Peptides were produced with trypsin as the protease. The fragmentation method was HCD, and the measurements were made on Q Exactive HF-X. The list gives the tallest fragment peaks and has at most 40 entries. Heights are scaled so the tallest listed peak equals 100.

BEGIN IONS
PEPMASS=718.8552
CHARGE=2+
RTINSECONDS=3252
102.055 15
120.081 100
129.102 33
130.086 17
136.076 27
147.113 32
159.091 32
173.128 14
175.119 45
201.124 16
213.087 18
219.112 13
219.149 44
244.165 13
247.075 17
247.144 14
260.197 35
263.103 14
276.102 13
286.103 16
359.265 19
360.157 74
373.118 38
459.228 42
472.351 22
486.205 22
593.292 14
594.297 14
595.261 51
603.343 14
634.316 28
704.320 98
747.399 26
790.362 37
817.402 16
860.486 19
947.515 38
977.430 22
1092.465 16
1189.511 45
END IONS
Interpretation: SSEWSLLSDREK [probable, 90%]
Modifications: none | Molecular formula: C61H97N17O23 | Mass error: +1.1 ppm | Explained intensity: 22% | Bonds covered: 5 of 11 | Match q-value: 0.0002 | Measured neutral mass: 1435.696 Da
Explained peaks: 947.515: y8, 129.102: y1-H2O, 159.091: immonium W, 147.113: y1, 634.316: y5, 747.399: y6, 860.486: y7, 130.086: y1-NH3, 286.103: b3-H2O, 102.055: immonium E